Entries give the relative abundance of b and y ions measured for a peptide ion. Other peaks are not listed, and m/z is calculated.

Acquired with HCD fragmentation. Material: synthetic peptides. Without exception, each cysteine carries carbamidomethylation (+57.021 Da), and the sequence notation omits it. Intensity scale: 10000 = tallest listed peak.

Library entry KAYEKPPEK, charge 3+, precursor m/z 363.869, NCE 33
```text
470.261/10000 y4
373.208/8043 y3
235.634/2925 y4++
147.113/2462 y1
276.155/2068 y2
598.356/1281 y5
727.398/1259 y6
445.735/996 y7++
363.203/687 b3
```

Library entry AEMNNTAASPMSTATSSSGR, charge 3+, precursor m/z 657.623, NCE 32
```text
201.087/10000 b2
594.284/6152 y6
853.401/5259 y9
665.321/4202 y7
766.369/3484 y8
493.237/3013 y5
406.204/2396 y4
1081.494/2024 y11
1168.526/1835 y12
984.441/1763 y10
541.251/1740 y11++
175.119/1736 y1
890.367/1009 b9
```

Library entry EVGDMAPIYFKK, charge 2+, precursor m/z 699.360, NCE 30
```text
795.476/10000 y6
1169.602/7007 y10
866.513/4578 y7
997.554/2456 y8
585.340/2391 y4
229.118/1764 b2
422.276/1707 y3
147.113/1691 y1
275.208/1290 y2
1112.581/1221 y9
634.839/1042 y11++
499.281/658 y8++
398.242/653 y6++
401.167/522 b4
603.244/514 b6
698.424/356 y5
532.207/294 b5
556.794/197 y9++
433.760/158 y7++
```

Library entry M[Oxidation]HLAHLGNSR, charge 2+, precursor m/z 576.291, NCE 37
```text
754.395/10000 y7
867.480/6938 y8
683.358/5386 y6
546.299/3884 y5
433.215/3044 y4
285.102/2991 b2
398.186/2607 b3
502.773/2542 y9++
175.119/2395 y1
```

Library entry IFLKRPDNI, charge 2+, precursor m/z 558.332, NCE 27
```text
501.790/10000 y8++
855.505/8628 y7
261.160/4500 b2
742.421/3684 y6
428.256/2644 y7++
1002.573/2122 y8
614.326/1719 y5
435.763/1287 b7++
492.785/1032 b8++
132.102/965 y1
658.440/876 b5
```

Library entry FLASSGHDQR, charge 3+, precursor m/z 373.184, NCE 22
```text
429.197/10000 y8++
485.739/2094 y9++
393.678/2079 y7++
303.178/1991 y2
350.162/1122 y6++
261.160/1036 b2
699.317/537 y6
612.285/360 y5
786.349/360 y7
306.646/322 y5++
418.204/310 y3
278.135/252 y4++
175.119/104 y1
332.197/59 b3
857.386/43 y8
408.188/14 b8++
```

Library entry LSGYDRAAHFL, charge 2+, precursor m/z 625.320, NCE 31
```text
486.238/10000 b9++
971.469/6880 b9
834.410/6396 b8
568.778/4958 y10++
279.170/3652 y2
1136.548/3594 y10
559.773/3533 b10++
1049.516/3059 y9
416.229/1069 y3
201.123/1064 b2
829.432/945 y7
525.262/818 y9++
714.405/739 y6
763.373/536 b7
992.495/435 y8
692.336/400 b6
132.102/314 y1
357.706/233 y6++
558.303/223 y5
258.145/188 b3
```

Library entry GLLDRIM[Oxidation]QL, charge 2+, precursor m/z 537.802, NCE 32
```text
904.492/10000 y7
791.408/7271 y6
815.444/6533 b7
171.113/4180 b2
555.325/3376 b5
668.409/2717 b6
943.503/2059 b8
260.160/1304 y2
132.102/1252 y1
407.196/1252 y3
676.381/1178 y5
284.197/565 b3
452.750/457 y7++
408.226/374 b7++
472.255/282 b8++
520.280/279 y4
399.224/224 b4
```